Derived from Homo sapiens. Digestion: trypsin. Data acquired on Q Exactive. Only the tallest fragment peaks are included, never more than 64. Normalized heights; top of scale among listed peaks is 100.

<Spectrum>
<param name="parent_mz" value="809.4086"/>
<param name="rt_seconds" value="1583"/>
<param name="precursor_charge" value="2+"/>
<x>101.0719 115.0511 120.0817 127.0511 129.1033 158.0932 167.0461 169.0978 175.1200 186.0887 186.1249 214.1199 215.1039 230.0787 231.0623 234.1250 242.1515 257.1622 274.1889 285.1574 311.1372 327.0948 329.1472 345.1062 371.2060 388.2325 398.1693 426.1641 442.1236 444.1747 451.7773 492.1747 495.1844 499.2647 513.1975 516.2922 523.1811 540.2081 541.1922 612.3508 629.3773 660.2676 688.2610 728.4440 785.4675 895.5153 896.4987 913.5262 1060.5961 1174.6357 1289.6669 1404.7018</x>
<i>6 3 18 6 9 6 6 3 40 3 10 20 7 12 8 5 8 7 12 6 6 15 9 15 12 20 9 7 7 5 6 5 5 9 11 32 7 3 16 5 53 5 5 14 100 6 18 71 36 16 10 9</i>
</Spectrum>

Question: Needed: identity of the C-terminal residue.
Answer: Arginine, R.

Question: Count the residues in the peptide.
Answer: Length: 15 residues.

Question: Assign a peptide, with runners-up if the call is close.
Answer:
1) GGVN[Deamidated]DNFQGVLQNVR: 99%

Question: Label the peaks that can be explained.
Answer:
101.0719 Q immonium
115.0511 b2
120.0817 F immonium
158.0932 y1-NH3
175.1200 y1
186.0887 internal QG
186.1249 a3
214.1199 b3
215.1039 internal VN[Deamidated]
230.0787 internal DN
231.0623 internal N[Deamidated]D
242.1515 internal LQ
257.1622 y2-NH3
274.1889 y2
285.1574 internal QGV
311.1372 b4-H2O
329.1472 b4
345.1062 internal N[Deamidated]DN
371.2060 y3-NH3
388.2325 y3
426.1641 b5-H2O
444.1747 b5
492.1747 internal N[Deamidated]DNF
499.2647 y4-NH3
516.2922 y4
540.2081 b6-H2O
541.1922 b6-NH3
612.3508 y5-NH3
629.3773 y5
688.2610 b7-NH3
728.4440 y6
785.4675 y7
896.4987 y8-NH3
913.5262 y8
1060.5961 y9
1174.6357 y10
1289.6669 y11
1404.7018 y12

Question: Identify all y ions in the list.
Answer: y1, y2, y3, y4, y5, y6, y7, y8, y9, y10, y11 and y12.

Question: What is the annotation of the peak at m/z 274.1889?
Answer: m/z 274.1889 represents y2, namely the last 2 residues (VR), charge 1+.

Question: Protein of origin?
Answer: Thrombospondin-1 (THBS1, P07996), residues 202 to 216.

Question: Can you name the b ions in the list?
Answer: b2, b3, b4 and b5.